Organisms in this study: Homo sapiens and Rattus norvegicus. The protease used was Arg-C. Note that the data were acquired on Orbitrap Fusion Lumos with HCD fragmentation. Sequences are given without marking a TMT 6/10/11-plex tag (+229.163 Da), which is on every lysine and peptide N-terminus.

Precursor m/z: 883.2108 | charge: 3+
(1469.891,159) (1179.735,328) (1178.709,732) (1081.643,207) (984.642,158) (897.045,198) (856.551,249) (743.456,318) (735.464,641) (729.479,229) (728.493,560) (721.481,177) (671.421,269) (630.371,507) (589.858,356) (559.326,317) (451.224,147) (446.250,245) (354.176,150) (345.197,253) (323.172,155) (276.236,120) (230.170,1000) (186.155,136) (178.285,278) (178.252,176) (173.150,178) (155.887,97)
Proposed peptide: DTLALLQKQPPQQPAAKI (very high)
Chemical formula: C112[13C]12H210N27[15N]3O32 | Calculated monoisotopic mass: 2646.6041 Da | Error: +2.4 ppm | Matched intensity: 73% | Backbone bonds with an ion: 10 of 17 | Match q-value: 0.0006 | Observed mass: 2646.611 Da
Peak identities:
  230.170 whole tag
  323.172 internal QPP
  345.197 b1
  354.176 internal PQQ
  446.250 b2
  559.326 b3
  589.858 y9²⁺
  630.371 b4
  671.421 b8²⁺
  728.493 y5
  735.464 b9²⁺
  743.456 b5
  856.551 b6
  1081.643 y8
  1178.709 y9
  1469.891 b9